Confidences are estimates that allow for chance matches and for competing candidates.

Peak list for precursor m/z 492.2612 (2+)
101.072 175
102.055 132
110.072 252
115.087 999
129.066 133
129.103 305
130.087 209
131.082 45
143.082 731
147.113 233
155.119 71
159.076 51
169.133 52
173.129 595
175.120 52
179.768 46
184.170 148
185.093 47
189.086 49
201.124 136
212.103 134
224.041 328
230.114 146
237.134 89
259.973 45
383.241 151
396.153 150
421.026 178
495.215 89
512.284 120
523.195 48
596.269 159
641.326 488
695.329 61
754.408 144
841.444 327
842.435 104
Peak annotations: y1 at 147.113 | y3 at 383.241 | y4 at 512.284 | y5 at 641.326 | y6 at 754.408 | y7 at 841.444 | b2 at 143.082 | b3 at 230.114 | y1-H2O at 129.103 | y1-NH3 at 130.087 | b3-H2O at 212.103 | a2 at 115.087 | int. AS-CO at 131.082 | int. AS at 159.076 | int. SL-CO at 173.129 | int. SL at 201.124 | int. HV at 237.134 | int. EEH at 396.153 | imm(E) at 102.055 | imm(H) at 110.072
First choice: AASLEEHVK
Confidence: 0.99
Alternatives: none
Formula: C42H70N12O15
Calculated monoisotopic mass: 982.5084 Da
Precursor error: -0.5 ppm
Matched intensity: 75%
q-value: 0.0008
Taxon: Bacillus subtilis

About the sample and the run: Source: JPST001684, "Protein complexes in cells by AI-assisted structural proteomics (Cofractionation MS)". Organism of origin: Bacillus subtilis subsp. subtilis str. 168. Conditions of this sample: strain: 168. Protein digestion was performed with trypsin. The measurements were made on Q Exactive.